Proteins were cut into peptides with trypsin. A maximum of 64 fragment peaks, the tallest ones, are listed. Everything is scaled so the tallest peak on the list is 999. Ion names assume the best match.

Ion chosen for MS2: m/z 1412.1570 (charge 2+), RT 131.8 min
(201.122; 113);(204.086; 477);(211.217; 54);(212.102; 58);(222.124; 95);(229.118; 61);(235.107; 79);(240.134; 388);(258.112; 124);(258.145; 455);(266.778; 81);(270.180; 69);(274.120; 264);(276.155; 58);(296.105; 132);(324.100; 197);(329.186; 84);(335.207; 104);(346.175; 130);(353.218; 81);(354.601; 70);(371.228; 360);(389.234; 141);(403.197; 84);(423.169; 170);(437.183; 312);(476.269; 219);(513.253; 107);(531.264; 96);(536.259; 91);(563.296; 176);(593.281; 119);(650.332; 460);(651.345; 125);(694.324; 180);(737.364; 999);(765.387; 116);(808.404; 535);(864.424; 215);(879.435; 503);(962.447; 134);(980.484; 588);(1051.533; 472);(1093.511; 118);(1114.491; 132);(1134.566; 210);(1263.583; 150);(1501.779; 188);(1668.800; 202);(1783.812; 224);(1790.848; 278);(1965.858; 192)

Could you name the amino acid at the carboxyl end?
The residue is lysine (K).

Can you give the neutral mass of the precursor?
2822.299 Da. Working: subtract the proton mass 1.00728 from the m/z, then multiply by 2.

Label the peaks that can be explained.
276.155 = y2 +EK; 389.234 = y3 +L; 476.269 = y4 +S; 563.296 = y5 +S; 650.332 = y6 +S; 737.364 = y7 +S; 808.404 = y8 +A; 879.435 = y9 +A; 980.484 = y10 +T; 1051.533 = y11 +A; 258.145 = b2 +EK; 371.228 = b3 +L; 531.264 = b4 +C[+57.0215]; 694.324 = b5 +Y; 864.424 = b7 +VA; 1134.566 = y12-CH4SO; 240.134 = b2-H2O; 353.218 = b3-H2O; 513.253 = b4-H2O; 201.122 = internal SL; 229.118 = internal LD; 274.120 = internal LC[+57.0215]; 296.105 = internal C[+57.0215]Y-CO; 324.100 = internal C[+57.0215]Y; 423.169 = internal C[+57.0215]YV; 437.183 = internal LC[+57.0215]Y

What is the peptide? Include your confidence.
EKLC[+57.0215]YVALDFEQEM[+15.9949]ATAASSSSLEK
Estimated confidence: 99%
Also possible: nothing close

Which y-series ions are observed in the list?
y2, y3, y4, y5, y6, y7, y8, y9, y10 and y11.

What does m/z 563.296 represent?
At m/z 563.296 the ion is y5, which denotes the last 5 residues (SSLEK), charge 1+.